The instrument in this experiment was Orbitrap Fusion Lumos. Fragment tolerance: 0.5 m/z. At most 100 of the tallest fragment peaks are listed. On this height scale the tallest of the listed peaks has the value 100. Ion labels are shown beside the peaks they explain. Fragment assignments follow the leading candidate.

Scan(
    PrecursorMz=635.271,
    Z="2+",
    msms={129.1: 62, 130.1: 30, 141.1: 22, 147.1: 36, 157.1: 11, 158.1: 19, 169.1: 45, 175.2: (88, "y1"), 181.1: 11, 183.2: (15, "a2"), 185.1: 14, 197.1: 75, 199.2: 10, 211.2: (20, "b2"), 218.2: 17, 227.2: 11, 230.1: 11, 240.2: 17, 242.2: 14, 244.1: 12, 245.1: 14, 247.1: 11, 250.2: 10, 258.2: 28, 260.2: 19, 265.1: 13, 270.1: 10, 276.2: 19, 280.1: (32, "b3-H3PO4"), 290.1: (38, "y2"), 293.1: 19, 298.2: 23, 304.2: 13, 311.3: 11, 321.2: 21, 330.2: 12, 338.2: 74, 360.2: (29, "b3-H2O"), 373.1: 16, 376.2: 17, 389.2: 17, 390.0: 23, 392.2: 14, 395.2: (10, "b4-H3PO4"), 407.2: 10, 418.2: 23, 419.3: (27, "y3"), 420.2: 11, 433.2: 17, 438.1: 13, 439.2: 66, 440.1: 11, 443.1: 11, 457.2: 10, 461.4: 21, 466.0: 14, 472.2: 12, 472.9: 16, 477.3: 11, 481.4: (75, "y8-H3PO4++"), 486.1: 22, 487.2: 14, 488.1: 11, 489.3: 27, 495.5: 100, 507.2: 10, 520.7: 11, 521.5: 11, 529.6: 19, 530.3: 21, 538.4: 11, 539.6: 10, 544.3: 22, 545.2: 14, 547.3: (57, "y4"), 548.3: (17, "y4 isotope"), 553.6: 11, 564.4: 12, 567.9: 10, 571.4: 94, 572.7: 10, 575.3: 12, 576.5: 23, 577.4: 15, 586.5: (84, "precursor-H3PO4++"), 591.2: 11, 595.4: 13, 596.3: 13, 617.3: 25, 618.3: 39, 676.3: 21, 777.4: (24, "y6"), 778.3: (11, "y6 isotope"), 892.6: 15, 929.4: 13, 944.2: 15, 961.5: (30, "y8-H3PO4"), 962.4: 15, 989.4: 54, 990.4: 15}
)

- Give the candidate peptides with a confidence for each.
  LPS[Phospho]DTEKEDR [0.99]

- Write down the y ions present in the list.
  y1, y2, y3, y4 and y6.

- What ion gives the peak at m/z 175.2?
  Peak at m/z 175.2, assigned y1: the last residue (R), charge 1+.

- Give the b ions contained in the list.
  b2.

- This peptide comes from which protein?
  Reticulon-4 (Rtn4, Q99P72), residues 951 to 960.